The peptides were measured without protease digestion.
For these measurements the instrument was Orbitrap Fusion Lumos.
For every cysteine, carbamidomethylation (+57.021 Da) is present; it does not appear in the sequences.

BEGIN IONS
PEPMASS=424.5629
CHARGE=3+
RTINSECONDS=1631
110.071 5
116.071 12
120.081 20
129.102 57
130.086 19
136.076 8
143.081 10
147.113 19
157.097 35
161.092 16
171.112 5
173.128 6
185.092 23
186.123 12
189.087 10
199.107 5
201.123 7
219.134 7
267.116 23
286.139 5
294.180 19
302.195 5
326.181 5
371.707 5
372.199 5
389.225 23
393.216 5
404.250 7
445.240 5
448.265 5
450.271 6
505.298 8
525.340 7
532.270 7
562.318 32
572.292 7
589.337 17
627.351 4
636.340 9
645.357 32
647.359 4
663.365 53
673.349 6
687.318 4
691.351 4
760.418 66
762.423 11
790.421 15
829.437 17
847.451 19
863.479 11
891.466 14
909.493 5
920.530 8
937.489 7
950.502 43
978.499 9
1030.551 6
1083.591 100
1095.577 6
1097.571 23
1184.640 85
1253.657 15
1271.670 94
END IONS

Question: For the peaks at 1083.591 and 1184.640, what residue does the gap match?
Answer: Subtraction gives 101.049, which matches the residue mass of threonine (T) (101.048).

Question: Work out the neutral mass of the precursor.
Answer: Result 1270.667 Da; calc: (m/z − 1.00728) × 3.

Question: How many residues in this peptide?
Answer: 11 residues long.

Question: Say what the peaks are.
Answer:
* 120.081 = immonium F
* 129.102 = y1-H2O
* 130.086 = y1-NH3
* 136.076 = immonium Y
* 147.113 = y1
* 161.092 = a2
* 189.087 = b2
* 294.180 = y2
* 448.265 = internal YRK
* 450.271 = y4
* 636.340 = b5
* 920.530 = y8
* 950.502 = a9
* 978.499 = b9
* 1083.591 = y9
* 1184.640 = y10
* 1271.670 = precursor

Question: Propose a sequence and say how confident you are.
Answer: STYRKGEGVFK
Reliability: 0.99
Probable second peptide in the scan: SPTGTGKSL, 2+, precursor 424.23. Ions: b2 185.092, y2 219.134, b3 286.139, y4 404.250, y5 505.298, y6 562.318, y7 663.365, y8 760.418